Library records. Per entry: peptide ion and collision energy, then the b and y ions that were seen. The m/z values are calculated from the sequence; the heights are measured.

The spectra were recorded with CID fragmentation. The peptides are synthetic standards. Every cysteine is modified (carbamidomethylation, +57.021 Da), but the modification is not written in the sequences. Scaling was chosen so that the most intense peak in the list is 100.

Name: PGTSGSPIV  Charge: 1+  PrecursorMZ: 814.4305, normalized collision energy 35
256.129 (3.95%) = b3
328.223 (18.42%) = y3
343.161 (6.58%) = b4
400.183 (5.26%) = b5
415.255 (17.10%) = y4
472.277 (1.32%) = y5
487.215 (57.91%) = b6
559.309 (3.95%) = y6
584.267 (10.53%) = b7
660.356 (7.89%) = y7
697.352 (100.00%) = b8
717.378 (3.95%) = y8

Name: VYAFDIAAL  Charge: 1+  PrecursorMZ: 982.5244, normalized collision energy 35
334.176 (1.00%) = b3
502.287 (1.00%) = y5
596.271 (6.00%) = b5
649.356 (7.00%) = y6
709.356 (26.00%) = b6
720.393 (8.00%) = y7
780.393 (46.00%) = b7
851.430 (100.00%) = b8

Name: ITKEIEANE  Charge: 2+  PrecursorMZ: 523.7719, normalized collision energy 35
215.139 (22.22%) = b2
262.103 (37.77%) = y2
333.140 (31.10%) = y3
343.234 (6.67%) = b3
393.224 (4.44%) = b7^2+
416.706 (6.67%) = y7^2+
450.245 (35.55%) = b8^2+
462.183 (75.54%) = y4
467.230 (6.67%) = y8^2+
472.277 (13.33%) = b4
575.267 (6.67%) = y5
585.361 (100.00%) = b5
704.310 (13.33%) = y6
714.403 (60.01%) = b6
785.440 (53.32%) = b7
832.405 (62.21%) = y7
899.483 (42.21%) = b8
933.452 (13.33%) = y8

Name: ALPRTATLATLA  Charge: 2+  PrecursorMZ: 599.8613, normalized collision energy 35
203.139 (6.67%) = y2
304.187 (6.67%) = y3
375.224 (10.00%) = y4
488.308 (3.33%) = y5
498.795 (43.33%) = b10^2+
507.801 (39.99%) = y10^2+
555.338 (100.00%) = b11^2+
610.367 (6.67%) = b6
711.415 (6.67%) = b7
824.499 (26.66%) = b8
895.536 (33.33%) = b9
996.584 (33.33%) = b10
1014.594 (6.67%) = y10

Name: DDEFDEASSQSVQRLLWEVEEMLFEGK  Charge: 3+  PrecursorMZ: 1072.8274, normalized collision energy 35
333.177 (7.14%) = y3
360.104 (7.14%) = b3
362.689 (2.38%) = y6^2+
427.210 (2.38%) = y7^2+
480.245 (55.96%) = y4
491.731 (2.38%) = y8^2+
507.172 (5.95%) = b4
593.329 (19.04%) = y5
622.199 (4.76%) = b5
724.370 (21.42%) = y6
751.242 (8.33%) = b6
755.368 (5.95%) = y12^2+
797.834 (38.09%) = b14^2+
811.910 (7.14%) = y13^2+
822.279 (19.04%) = b7
853.412 (45.24%) = y7
854.376 (51.17%) = b15^2+
889.961 (21.42%) = y14^2+
909.311 (10.71%) = b8
910.919 (22.62%) = b16^2+
953.990 (17.86%) = y15^2+
982.455 (57.13%) = y8
996.343 (15.48%) = b9
1003.958 (35.72%) = b17^2+
1047.040 (27.39%) = y17^2+
1081.523 (26.20%) = y9
1111.070 (15.48%) = y18^2+
1118.014 (22.62%) = b19^2+
1124.401 (3.57%) = b10
1154.586 (11.90%) = y19^2+
1198.102 (14.28%) = y20^2+
1210.566 (47.61%) = y10
1211.433 (45.24%) = b11
1233.620 (26.20%) = y21^2+
1247.056 (5.95%) = b21^2+
1310.502 (8.33%) = b12
1312.577 (46.44%) = b22^2+
1355.655 (23.80%) = y23^2+
1369.119 (100.00%) = b23^2+
1396.645 (66.65%) = y11
1429.189 (5.95%) = y24^2+
1438.560 (7.14%) = b13
1442.653 (59.52%) = b24^2+
1493.711 (7.14%) = y25^2+
1507.174 (41.67%) = b25^2+
1509.729 (27.39%) = y12
1535.685 (15.48%) = b26^2+
1551.224 (3.57%) = y26^2+
1594.662 (4.76%) = b14
1622.813 (3.57%) = y13
1707.746 (5.95%) = b15
1820.830 (9.52%) = b16

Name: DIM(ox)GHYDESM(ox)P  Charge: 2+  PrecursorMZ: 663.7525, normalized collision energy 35
263.106 (2.00%) = y2
350.138 (2.00%) = y3
479.181 (2.00%) = y4
532.703 (5.00%) = b9^2+
549.697 (5.00%) = y9^2+
570.234 (2.00%) = b5
606.239 (100.00%) = y10^2+
733.297 (2.00%) = b6
848.324 (3.00%) = b7
951.351 (2.00%) = y8
977.367 (8.00%) = b8
1064.399 (8.00%) = b9
1098.387 (2.00%) = y9
1211.434 (54.98%) = b10

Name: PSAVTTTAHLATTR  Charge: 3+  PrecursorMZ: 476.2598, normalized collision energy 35
175.119 (2.00%) = y1
185.092 (14.00%) = b2
256.129 (11.00%) = b3
276.167 (2.00%) = y2
349.701 (23.00%) = y6^2+
355.198 (11.00%) = b4
377.214 (10.00%) = y3
385.219 (6.00%) = y7^2+
433.722 (47.00%) = b9^2+
435.743 (7.00%) = y8^2+
448.251 (43.99%) = y4
456.245 (7.00%) = b5
486.267 (18.01%) = y9^2+
490.264 (18.01%) = b10^2+
525.783 (2.00%) = b11^2+
536.791 (100.00%) = y10^2+
561.336 (37.01%) = y5
586.325 (30.00%) = y11^2+
621.844 (91.02%) = y12^2+
626.830 (2.00%) = b13^2+
658.341 (2.00%) = b7
665.360 (99.02%) = y13^2+
698.394 (17.00%) = y6
729.378 (3.00%) = b8
769.432 (11.00%) = y7
866.437 (3.00%) = b9
870.479 (6.00%) = y8
971.527 (3.00%) = y9
1072.575 (4.00%) = y10

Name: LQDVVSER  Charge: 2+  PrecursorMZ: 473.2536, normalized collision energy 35
175.119 (1.00%) = y1
242.150 (32.01%) = b2
304.162 (2.00%) = y2
357.177 (11.00%) = b3
391.194 (18.01%) = y3
416.712 (8.00%) = y7^2+
456.245 (20.00%) = b4
490.262 (26.00%) = y4
555.314 (7.00%) = b5
589.330 (13.00%) = y5
704.357 (100.00%) = y6
832.416 (3.00%) = y7

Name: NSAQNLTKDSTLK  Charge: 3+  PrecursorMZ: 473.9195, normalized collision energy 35
202.082 (10.21%) = b2
273.119 (2.04%) = b3
346.203 (2.04%) = y6^2+
448.277 (8.16%) = y4
453.269 (16.32%) = y8^2+
510.290 (2.04%) = y9^2+
574.320 (34.69%) = y10^2+
609.838 (100.00%) = y11^2+
653.354 (22.45%) = y12^2+

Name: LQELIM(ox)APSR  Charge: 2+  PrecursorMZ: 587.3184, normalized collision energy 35
242.150 (30.00%) = b2
262.151 (1.00%) = y2
359.204 (26.00%) = y3
371.193 (21.00%) = b3
430.241 (31.01%) = y4
466.747 (3.00%) = y8^2+
484.277 (23.00%) = b4
530.776 (12.00%) = y9^2+
577.276 (54.00%) = y5
597.361 (7.00%) = b5
690.360 (47.00%) = y6
744.396 (16.00%) = b6
803.444 (33.01%) = y7
815.433 (20.00%) = b7
912.486 (1.00%) = b8
932.487 (100.00%) = y8
999.518 (1.00%) = b9

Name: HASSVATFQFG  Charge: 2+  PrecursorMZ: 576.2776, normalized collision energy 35
223.108 (13.00%) = y2
351.166 (6.00%) = y3
401.198 (3.00%) = b8^2+
465.227 (7.00%) = b9^2+
482.236 (7.00%) = b5
498.235 (12.00%) = y4
538.762 (100.00%) = b10^2+
553.273 (10.00%) = b6
599.282 (6.00%) = y5
654.321 (17.00%) = b7
670.320 (6.00%) = y6
801.389 (13.00%) = b8
929.448 (39.99%) = b9

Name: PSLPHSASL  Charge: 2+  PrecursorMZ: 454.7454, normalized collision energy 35
132.102 (6.00%) = y1
185.092 (22.00%) = b2
219.134 (52.98%) = y2
266.648 (9.00%) = b5^2+
290.171 (6.00%) = y3
298.176 (17.00%) = b3
306.161 (2.00%) = y6^2+
310.164 (13.00%) = b6^2+
345.682 (42.99%) = b7^2+
362.703 (10.00%) = y7^2+
377.203 (24.00%) = y4
389.198 (100.00%) = b8^2+
395.229 (14.00%) = b4
406.219 (7.00%) = y8^2+
514.262 (22.00%) = y5
532.288 (48.00%) = b5
611.315 (79.98%) = y6
619.320 (7.00%) = b6
690.357 (36.01%) = b7
724.399 (46.00%) = y7
777.389 (21.00%) = b8
811.431 (30.00%) = y8

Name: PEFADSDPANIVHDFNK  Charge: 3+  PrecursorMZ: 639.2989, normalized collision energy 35
227.103 (10.00%) = b2
261.156 (1.00%) = y2
330.659 (3.00%) = y5^2+
374.171 (6.00%) = b3
380.193 (3.00%) = y6^2+
408.224 (5.00%) = y3
436.735 (1.00%) = y7^2+
445.208 (5.00%) = b4
493.756 (7.00%) = y8^2+
523.251 (8.00%) = y4
529.275 (1.00%) = y9^2+
560.235 (11.00%) = b5
577.801 (47.00%) = y10^2+
647.267 (2.00%) = b6
660.310 (14.00%) = y5
678.831 (22.00%) = y12^2+
697.323 (5.00%) = b13^2+
736.344 (26.00%) = y13^2+
754.836 (11.00%) = b14^2+
759.378 (22.00%) = y6
762.294 (36.01%) = b7
771.863 (20.00%) = y14^2+
828.370 (6.00%) = b15^2+
845.397 (100.00%) = y15^2+
859.347 (7.00%) = b8
872.462 (7.00%) = y7
885.392 (10.00%) = b16^2+
909.918 (10.00%) = y16^2+
930.384 (5.00%) = b9
986.505 (5.00%) = y8
1044.427 (8.00%) = b10
1057.542 (1.00%) = y9
1154.595 (8.00%) = y10
1157.511 (3.00%) = b11

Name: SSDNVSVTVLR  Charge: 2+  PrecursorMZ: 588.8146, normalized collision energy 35
175.119 (2.00%) = y1
288.203 (10.00%) = y2
290.098 (1.00%) = b3
387.271 (13.00%) = y3
404.141 (5.00%) = b4
488.319 (37.99%) = y4
501.783 (5.00%) = y9^2+
503.210 (46.00%) = b5
545.299 (2.00%) = y10^2+
674.420 (100.00%) = y6
689.310 (10.00%) = b7
773.488 (11.00%) = y7
790.358 (3.00%) = b8
887.531 (5.00%) = y8
889.426 (4.00%) = b9
1002.510 (8.00%) = b10